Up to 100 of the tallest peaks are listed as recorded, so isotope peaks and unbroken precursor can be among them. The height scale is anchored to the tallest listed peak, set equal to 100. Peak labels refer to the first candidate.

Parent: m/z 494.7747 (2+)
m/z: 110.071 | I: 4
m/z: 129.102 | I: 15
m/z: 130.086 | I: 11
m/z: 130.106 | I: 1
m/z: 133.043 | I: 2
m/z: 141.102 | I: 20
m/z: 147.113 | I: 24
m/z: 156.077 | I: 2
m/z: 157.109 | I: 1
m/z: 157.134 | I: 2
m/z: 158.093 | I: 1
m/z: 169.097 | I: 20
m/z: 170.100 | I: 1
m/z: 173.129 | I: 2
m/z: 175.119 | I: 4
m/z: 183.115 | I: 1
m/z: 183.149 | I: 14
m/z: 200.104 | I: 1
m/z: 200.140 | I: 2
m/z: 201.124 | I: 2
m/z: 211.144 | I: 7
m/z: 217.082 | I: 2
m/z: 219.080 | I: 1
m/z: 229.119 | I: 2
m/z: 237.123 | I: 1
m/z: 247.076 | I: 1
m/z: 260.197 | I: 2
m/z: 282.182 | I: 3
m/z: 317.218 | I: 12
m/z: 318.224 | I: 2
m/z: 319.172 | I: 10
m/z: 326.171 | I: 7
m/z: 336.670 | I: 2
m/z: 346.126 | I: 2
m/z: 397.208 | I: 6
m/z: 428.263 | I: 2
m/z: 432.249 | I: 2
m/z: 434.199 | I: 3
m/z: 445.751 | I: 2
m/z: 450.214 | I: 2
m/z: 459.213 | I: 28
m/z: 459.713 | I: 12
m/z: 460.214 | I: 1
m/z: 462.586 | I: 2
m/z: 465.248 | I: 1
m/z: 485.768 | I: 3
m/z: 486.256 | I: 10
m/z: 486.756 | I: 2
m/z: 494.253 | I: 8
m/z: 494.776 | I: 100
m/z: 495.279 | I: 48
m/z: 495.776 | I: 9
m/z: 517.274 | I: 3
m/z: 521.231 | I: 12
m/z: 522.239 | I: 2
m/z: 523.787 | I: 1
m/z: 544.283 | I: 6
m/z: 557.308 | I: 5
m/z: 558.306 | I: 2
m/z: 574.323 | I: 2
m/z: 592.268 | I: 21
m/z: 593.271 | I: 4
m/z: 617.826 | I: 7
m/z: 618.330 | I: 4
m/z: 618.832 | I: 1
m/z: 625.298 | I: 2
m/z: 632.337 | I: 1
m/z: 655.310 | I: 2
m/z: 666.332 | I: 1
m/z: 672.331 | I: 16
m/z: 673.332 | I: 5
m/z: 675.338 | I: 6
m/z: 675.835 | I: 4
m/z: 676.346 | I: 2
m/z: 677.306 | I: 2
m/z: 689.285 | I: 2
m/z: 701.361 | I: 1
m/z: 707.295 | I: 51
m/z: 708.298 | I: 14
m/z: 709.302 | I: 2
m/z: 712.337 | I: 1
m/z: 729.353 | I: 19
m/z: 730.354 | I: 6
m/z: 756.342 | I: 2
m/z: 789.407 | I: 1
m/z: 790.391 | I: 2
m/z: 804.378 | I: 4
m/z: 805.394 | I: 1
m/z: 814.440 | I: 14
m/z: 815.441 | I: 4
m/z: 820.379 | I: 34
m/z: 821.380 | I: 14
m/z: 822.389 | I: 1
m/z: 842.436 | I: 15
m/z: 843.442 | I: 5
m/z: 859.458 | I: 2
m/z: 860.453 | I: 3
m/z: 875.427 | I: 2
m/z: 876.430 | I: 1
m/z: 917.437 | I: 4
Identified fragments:
- 147.113: y1 +K
- 260.197: y2 +L
- 317.218: y3 +G
- 432.249: y4 +D
- 428.263: b4
- 557.308: b5 +E
- 672.331: b6 +D
- 336.670: b6++
- 729.353: b7 +G
- 842.436: b8 +L
- 129.102: y1-H2O
- 130.086: y1-NH3
- 814.440: y8-H2O
- 655.310: b6-NH3
- 701.361: a7
- 485.768: p-H2O++
- 486.256: p-NH3++
- 494.776: p++
- 130.106: y1-H2O iso1
- 318.224: y3 iso1
- 486.756: p-NH3++ iso1
- 495.279: p++ iso1
- 495.776: p++ iso2
- 558.306: b5 iso1
- 673.332: b6 iso1
- 730.354: b7 iso1
- 815.441: y8-H2O iso1
- 843.442: b8 iso1
Sequence: RISAEDGLK
Est. probability: 0.99
Monoisotopic mass: 987.5349 Da
Explained intensity: 46%
Bonds covered: 5 of 8
Observed mass: 987.535 Da
Stretches of unproven order: R1-A4

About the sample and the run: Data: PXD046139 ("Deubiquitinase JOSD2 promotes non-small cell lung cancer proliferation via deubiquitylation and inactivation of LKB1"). The sample material stems from Homo sapiens. Sample conditions: material: cell lysate affinity pull-down. The protease here was trypsin. The measurements used Q Exactive Plus as the mass spectrometer and HCD for fragmentation.